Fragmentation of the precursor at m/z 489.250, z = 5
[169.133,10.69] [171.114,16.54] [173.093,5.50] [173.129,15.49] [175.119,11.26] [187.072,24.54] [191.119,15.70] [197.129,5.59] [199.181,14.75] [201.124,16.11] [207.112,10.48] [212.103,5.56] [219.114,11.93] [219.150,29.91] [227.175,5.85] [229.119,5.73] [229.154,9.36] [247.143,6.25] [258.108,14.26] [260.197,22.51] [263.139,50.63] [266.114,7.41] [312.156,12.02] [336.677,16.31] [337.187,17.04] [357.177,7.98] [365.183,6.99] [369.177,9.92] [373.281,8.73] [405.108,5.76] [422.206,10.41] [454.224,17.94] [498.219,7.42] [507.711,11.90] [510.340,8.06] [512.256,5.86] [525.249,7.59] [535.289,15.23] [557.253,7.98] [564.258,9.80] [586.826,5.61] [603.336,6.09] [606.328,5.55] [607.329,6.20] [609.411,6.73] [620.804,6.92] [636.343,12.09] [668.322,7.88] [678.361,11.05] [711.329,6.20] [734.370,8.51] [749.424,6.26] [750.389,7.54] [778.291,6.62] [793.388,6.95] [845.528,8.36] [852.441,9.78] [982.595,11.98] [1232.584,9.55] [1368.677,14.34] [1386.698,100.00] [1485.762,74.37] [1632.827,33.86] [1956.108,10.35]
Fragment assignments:
m/z 169.133: int PV-CO
m/z 171.114: b2
m/z 187.072: int EG
m/z 191.119: int AF-CO
m/z 197.129: int PV
m/z 199.181: int II-CO
m/z 219.114: int AF
m/z 219.150: int FV-CO
m/z 227.175: int II
m/z 247.143: int FV
m/z 258.108: int DAA
m/z 260.197: y2
m/z 312.156: int PVD
m/z 357.177: b4
m/z 369.177: int GPVD
m/z 373.281: y3
m/z 405.108: int C(+57.02)ED
m/z 454.224: b5
m/z 510.340: y4
m/z 535.289: b6-H2O
m/z 609.411: y5
m/z 668.322: b7
m/z 734.370: y12-H2O^2
m/z 845.528: y7
m/z 852.441: y14^2
m/z 982.595: y8
m/z 1368.677: y11-H2O
m/z 1386.698: y11
m/z 1485.762: y12
m/z 1632.827: y13
Ranking:
  GIEGPVDAAFVC(+57.02)EDHHVVHIIK (prob. 99%)
PTMs: carbamidomethylation on C12
Calculated monoisotopic mass: 2441.2162 Da
Bond coverage: 14 of 21
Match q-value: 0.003
Neutral mass: 2441.214 Da
Residues whose order the peaks leave open: G1-I2, E3-G4, V6-D7, C12-D14, H16-V17, I21-K22

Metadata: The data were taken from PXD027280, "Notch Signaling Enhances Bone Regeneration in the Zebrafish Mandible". Organism: Danio rerio. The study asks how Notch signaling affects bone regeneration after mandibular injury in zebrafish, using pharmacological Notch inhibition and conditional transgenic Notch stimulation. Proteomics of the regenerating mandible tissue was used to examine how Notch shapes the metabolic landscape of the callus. The protease used was trypsin. Acquisition instrument: Q Exactive HF. Note that fragments of known charge are reported as if singly charged.